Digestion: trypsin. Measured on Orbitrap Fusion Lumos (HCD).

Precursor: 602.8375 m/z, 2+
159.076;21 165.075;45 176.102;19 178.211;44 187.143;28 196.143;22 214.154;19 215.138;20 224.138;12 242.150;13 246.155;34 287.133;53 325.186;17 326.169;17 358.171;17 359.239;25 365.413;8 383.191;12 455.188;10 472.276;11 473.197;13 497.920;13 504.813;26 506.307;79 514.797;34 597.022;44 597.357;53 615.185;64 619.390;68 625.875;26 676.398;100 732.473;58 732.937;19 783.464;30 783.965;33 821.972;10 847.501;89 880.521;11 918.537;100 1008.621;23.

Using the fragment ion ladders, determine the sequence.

Neutral precursor mass: 1203.660 Da, from m/z 602.8375 at charge 2+.

In the y series, reading runs from the C-terminus and begins at water plus a proton (19.018):
y2 246.155: +227.137 = a mass that would fit A + R, or L/I + N, or Q + V
y3 359.239: +113.084 = L/I
y4 506.307: +147.068 = F
y5 619.390: +113.083 = L/I
y6 732.473: +113.083 = L/I
y7 847.501: +115.028 = D
y8 918.537: +71.036 = A
End of the y ladder to MH+: 286.13 = a gap, not read here

b ladder as read from the N-terminus, with a proton (1.007) as the base:
b2 159.076: +158.069 = a mass that would fit A + S, or G + T
b3 287.133: +128.057 = Q
b4 358.171: +71.038 = A
b5 473.197: +115.026 = D

Putting the steps together: [158.069]QADLLFL[227.137]. This is not a full sequence. L is written for L/I.

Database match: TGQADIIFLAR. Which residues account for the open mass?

TG accounts for the 158.069 gap (calc. 158.069).
AR accounts for the 227.137 gap (calc. 227.138).
Its calculated mass is 1203.661 Da, and the precursor gives 1203.660.

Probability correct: 99%
Annotation:
m/z 246.155: y2+ +AR
m/z 359.239: y3+ +L
m/z 506.307: y4+ +F
m/z 619.390: y5+ +I
m/z 732.473: y6+ +I
m/z 847.501: y7+ +D
m/z 918.537: y8+ +A
m/z 159.076: b2+ +TG
m/z 287.133: b3+ +Q
m/z 358.171: b4+ +A
m/z 473.197: b5+ +D
m/z 514.797: y9-H2O++
m/z 455.188: b5-H2O+